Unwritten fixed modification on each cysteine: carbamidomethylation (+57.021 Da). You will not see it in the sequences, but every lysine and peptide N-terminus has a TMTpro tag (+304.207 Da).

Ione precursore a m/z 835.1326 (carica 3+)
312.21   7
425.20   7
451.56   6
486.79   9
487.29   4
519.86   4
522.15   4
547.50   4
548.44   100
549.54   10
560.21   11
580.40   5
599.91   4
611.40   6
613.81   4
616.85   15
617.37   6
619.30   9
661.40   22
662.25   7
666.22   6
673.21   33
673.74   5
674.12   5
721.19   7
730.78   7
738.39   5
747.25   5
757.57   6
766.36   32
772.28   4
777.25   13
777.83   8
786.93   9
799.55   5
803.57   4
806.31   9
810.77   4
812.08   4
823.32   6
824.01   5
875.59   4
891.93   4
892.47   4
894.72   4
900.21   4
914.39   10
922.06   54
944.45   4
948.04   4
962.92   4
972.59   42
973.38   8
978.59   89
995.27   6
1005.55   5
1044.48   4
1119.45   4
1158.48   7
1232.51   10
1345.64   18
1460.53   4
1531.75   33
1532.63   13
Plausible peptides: {"EDDDLLNLIDAPDVLPK": "99%"}
Precursor mass error: +1.8 ppm | Intensity explained: 59% | Bonds covered: 10 of 16 | Protein's organism: Mus musculus | Measured neutral mass: 2502.376 Da | Stretches of unproven order: E1-L5, D13-V14, P16-K17
Fragment assignments: 486.79 = y6++ | 548.44 = y2+ | 549.54 = y2+ 13C | 560.21 = b7++ | 616.85 = b8++ | 661.40 = y3+ | 662.25 = y3+ 13C | 673.21 = b9++ | 730.78 = b10++ | 766.36 = b11++ | 806.31 = y12++ or b12-H2O++ | 875.59 = y5+ | 892.47 = b5+ | 922.06 = b14++ | 972.59 = y6+ | 1005.55 = b6+ | 1119.45 = b7+ | 1158.48 = y8+ | 1232.51 = b8+ | 1345.64 = b9+ | 1460.53 = b10+ | 1531.75 = b11+ | 1532.63 = b11+ 13C

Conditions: Source organism: Mus musculus. Sample conditions: material: retina; mixed conditions: nine mouse strains at 4, 12 and 18 months, both sexes, plus pooled carrier channel. Peptides were generated by digestion with trypsin. The mass spectrometer used was Orbitrap Eclipse, with CID as the fragmentation method. Expect fragment mass errors of up to 0.5 m/z.